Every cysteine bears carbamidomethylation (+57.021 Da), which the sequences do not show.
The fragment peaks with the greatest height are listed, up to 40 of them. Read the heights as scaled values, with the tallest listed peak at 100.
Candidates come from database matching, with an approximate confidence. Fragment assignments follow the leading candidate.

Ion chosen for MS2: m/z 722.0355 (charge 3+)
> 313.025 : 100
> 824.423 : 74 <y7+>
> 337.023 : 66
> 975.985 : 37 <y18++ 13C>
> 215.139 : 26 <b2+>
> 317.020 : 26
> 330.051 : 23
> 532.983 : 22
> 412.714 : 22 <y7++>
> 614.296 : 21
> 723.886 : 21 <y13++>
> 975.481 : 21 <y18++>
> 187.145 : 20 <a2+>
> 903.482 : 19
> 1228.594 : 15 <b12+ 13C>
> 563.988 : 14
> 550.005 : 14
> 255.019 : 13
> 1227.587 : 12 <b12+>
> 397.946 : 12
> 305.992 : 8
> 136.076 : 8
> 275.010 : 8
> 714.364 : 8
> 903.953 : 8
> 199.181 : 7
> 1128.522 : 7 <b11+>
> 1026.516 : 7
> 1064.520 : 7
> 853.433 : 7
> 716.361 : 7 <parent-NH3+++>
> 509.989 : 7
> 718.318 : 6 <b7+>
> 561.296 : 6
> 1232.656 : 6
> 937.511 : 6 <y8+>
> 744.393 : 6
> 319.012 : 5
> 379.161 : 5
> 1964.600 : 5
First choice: LTGSTEEPQGQVLPMGVQHR
Confidence: strong, 90%
Could also be: none in contention
Mods: none | Formula: C91H150N28O31S | Monoisotopic mass: 2163.0743 Da | Explained intensity: 39% | Protein match: Coiled-coil domain-containing protein 40 (CCDC40, Q4G0X9) | Protein's organism: Homo sapiens | Observed mass: 2163.085 Da | Residues whose order the peaks leave open: L1-T2, G3-E7, P8-Q11, P14-R20

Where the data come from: The biological source of the sample is Homo sapiens. The digestion used trypsin. The experiment used HCD for fragmentation.